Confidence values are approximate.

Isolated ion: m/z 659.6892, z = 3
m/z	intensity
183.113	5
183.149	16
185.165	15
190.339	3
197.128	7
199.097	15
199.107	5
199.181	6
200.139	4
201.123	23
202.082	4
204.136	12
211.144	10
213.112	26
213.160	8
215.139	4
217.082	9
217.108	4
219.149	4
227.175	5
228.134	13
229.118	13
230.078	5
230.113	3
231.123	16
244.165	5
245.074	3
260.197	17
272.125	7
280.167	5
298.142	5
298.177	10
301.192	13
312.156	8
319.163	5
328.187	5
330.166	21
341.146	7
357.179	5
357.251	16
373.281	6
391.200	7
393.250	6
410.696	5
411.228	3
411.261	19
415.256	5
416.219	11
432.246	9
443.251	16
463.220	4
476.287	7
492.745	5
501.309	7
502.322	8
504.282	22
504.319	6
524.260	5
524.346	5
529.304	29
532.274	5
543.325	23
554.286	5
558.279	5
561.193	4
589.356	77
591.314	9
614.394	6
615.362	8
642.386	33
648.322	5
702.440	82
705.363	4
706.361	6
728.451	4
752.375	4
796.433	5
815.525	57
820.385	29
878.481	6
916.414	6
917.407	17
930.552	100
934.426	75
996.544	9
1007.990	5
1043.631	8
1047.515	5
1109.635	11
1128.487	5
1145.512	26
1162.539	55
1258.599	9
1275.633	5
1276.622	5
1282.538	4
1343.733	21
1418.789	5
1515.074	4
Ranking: {"KFDISNDNLDLISEILK": 0.99}
Error: -0.4 ppm; Bond coverage: 13 of 16; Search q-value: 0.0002; Taxon: Saccharomyces cerevisiae; Measured neutral mass: 1976.046 Da; Residues the ladder does not order: K1-D3, L16-K17
Fragment matches:
y8+ 930.552
y6+ 702.440
y5+ 589.356
b8+ 934.426
y7+ 815.525
b10+ 1162.539
b7+ 820.385
b10-NH3+ 1145.512
internal-IS 201.123
b4+ 504.282
internal-ISE 330.166
y2+ 260.197
b8-NH3+ 917.407
internal-LISE 443.251
internal-NL 228.134
internal-DI 229.118
internal-SE 217.082
b11-NH3+ 1258.599
b5+ 591.314
y4+ 502.322
y9+ 1043.631
internal-ISE-H2O 312.156
a4+ 476.287
b3+ 391.200
b8-H2O+ 916.414
y3+ 373.281
internal-LI-CO 199.181
internal-LI 227.175
internal-IS-H2O 183.113
b7++ 410.696
b9+ 1047.515
b9++ 524.260
b11+ 1275.633
internal-ND 230.078
internal-FDIS 463.220
b6+ 705.363
internal-SN 202.082
internal-NL-CO 200.139

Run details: Source organism: Saccharomyces cerevisiae. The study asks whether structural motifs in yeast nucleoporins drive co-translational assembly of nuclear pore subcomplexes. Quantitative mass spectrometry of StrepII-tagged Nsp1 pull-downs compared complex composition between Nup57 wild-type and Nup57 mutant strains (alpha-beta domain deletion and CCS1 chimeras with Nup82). Recorded for this sample: material: affinity pull-down eluate. enzyme=trypsin. The peptides were measured on Orbitrap Fusion Lumos. Note that fragments of known charge are reported as if singly charged.